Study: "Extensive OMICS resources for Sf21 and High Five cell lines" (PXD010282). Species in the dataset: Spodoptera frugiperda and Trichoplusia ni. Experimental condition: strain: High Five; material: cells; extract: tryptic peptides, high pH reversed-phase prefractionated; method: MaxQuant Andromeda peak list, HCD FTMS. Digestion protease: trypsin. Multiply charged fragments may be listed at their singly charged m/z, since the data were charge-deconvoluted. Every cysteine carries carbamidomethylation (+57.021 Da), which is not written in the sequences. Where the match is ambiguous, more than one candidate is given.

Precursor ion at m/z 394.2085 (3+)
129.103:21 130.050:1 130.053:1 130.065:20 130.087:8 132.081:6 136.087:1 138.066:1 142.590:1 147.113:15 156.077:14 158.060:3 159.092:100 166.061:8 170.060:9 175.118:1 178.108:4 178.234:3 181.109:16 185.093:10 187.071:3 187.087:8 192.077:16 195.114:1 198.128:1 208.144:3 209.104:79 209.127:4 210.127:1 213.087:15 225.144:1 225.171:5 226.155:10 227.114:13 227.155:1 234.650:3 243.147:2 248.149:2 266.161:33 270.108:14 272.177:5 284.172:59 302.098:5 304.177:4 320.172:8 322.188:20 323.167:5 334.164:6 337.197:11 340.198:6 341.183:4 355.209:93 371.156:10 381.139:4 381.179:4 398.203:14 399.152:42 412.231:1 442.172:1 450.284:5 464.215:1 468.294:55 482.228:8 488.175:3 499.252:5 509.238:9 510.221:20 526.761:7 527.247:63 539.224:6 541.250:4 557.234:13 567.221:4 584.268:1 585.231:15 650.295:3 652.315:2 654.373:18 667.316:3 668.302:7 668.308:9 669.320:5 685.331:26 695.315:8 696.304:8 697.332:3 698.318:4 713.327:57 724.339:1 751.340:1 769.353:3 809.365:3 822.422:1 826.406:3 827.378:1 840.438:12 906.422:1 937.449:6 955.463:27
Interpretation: KPDGEWIAHK
Match probability: 0.99
Monoisotopic mass: 1179.6037 Da | Mass error: +0.0 ppm | Share of listed intensity explained: 79% | Neutral mass: 1179.604 Da
Peaks accounted for: 129.103 = y1-H2O | 130.087 = y1-NH3 | 142.590 = y2++ | 147.113 = y1 | 159.092 = W immonium | 178.108 = y3++ | 181.109 = int AH-CO | 185.093 = int PD-CO | 187.071 = int GE | 208.144 = b2-H2O | 209.104 = int AH | 209.127 = b2-NH3 | 213.087 = int PD | 226.155 = b2 | 234.650 = y4++ | 266.161 = y2-H2O | 270.108 = int PDG | 284.172 = y2 | 302.098 = int DGE | 322.188 = int IAH | 337.197 = y3-H2O | 341.183 = b3 | 355.209 = y3 | 381.179 = b4-NH3 | 398.203 = b4 | 399.152 = int PDGE | 450.284 = y4-H2O | 468.294 = y4 | 488.175 = int DGEW | 499.252 = a5 | 509.238 = b5-H2O | 510.221 = b5-NH3 | 526.761 = y9++ | 527.247 = b5 | 585.231 = int PDGEW | 654.373 = y5 | 685.331 = a6 | 695.315 = b6-H2O | 696.304 = b6-NH3 | 698.318 = int PDGEWI | 713.327 = b6 | 822.422 = y7-H2O | 826.406 = b7 | 840.438 = y7 | 937.449 = y8-H2O | 955.463 = y8